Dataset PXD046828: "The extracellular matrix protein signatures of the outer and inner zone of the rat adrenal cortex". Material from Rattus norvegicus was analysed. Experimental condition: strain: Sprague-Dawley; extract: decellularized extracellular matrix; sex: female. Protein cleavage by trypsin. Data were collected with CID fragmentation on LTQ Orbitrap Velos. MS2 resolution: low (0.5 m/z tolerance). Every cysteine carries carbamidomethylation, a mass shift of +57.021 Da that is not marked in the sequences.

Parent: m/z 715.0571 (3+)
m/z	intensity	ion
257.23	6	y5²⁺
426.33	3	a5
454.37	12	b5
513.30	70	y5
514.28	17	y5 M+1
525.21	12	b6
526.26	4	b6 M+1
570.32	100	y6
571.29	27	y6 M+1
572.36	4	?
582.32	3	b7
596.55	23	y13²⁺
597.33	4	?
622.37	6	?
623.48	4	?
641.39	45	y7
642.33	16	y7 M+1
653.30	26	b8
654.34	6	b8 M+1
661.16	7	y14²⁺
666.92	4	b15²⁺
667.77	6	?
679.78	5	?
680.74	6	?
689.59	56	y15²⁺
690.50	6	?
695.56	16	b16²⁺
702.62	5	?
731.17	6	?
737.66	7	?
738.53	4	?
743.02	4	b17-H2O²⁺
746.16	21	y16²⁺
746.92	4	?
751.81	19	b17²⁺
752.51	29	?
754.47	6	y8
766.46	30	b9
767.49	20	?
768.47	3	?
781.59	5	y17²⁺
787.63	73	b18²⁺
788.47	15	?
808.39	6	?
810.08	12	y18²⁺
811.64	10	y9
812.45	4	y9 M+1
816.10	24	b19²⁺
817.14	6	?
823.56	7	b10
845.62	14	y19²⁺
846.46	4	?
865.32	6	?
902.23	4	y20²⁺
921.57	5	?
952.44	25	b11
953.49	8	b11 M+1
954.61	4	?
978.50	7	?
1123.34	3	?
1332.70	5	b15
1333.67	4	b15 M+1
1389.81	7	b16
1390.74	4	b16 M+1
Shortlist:
  GLP[+15.9949]GIAGALGEP[+15.9949]GPLGIAGPP[+15.9949]GAR: 65%
Precursor neutral mass: 2142.149 Da